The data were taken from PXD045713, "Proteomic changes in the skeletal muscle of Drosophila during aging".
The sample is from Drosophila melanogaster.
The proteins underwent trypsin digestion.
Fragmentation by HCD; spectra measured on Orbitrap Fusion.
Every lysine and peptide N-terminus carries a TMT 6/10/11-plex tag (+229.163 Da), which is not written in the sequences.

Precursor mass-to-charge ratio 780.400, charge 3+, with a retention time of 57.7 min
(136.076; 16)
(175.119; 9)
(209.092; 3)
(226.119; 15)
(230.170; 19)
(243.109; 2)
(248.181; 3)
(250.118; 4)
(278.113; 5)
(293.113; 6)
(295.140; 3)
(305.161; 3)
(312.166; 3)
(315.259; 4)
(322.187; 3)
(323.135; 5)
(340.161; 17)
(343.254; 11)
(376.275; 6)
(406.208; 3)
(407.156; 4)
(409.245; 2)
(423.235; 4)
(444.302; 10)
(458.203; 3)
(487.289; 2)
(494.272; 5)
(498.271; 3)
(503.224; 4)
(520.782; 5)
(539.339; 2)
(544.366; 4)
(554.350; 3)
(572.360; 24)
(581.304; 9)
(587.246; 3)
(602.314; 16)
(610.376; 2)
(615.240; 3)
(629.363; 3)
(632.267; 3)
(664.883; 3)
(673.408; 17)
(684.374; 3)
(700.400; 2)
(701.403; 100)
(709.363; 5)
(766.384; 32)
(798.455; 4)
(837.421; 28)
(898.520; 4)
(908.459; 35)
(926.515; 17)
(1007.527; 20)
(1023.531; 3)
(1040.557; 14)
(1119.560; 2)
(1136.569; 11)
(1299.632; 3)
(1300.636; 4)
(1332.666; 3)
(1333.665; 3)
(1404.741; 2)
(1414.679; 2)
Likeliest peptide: ITQEPQNYEVAAGQSATFR 99%
PTMs: only the fixed ones | Chemical formula: C99[13C]4H160N27[15N]O34
Annotation:
m/z 136.076: immonium Y
m/z 175.119: y1+
m/z 226.119: internal-PQ
m/z 230.170: cleaved tag
m/z 243.109: internal-QN
m/z 250.118: internal-NY-CO
m/z 278.113: internal-NY
m/z 293.113: internal-YE
m/z 305.161: y2-NH3+
m/z 315.259: a1+
m/z 322.187: y2+
m/z 340.161: internal-PQN
m/z 343.254: b1+
m/z 406.208: y3-NH3+
m/z 407.156: internal-NYE
m/z 423.235: y3+
m/z 444.302: b2+
m/z 494.272: y4+
m/z 503.224: internal-PQNY
m/z 544.366: a3+
m/z 554.350: b3-H2O+
m/z 572.360: b3+
m/z 581.304: y5+
m/z 632.267: internal-PQNYE
m/z 673.408: a4+
m/z 684.374: b4-NH3+
m/z 701.403: b4+
m/z 709.363: y6+
m/z 766.384: y7+
m/z 798.455: b5+
m/z 837.421: y8+
m/z 898.520: a6+
m/z 908.459: y9+
m/z 926.515: b6+
m/z 1007.527: y10+
m/z 1023.531: b7-NH3+
m/z 1040.557: b7+
m/z 1136.569: y11+
m/z 1299.632: y12+
m/z 1300.636: y12+ 13C
m/z 1332.666: b9+
m/z 1333.665: b9+ 13C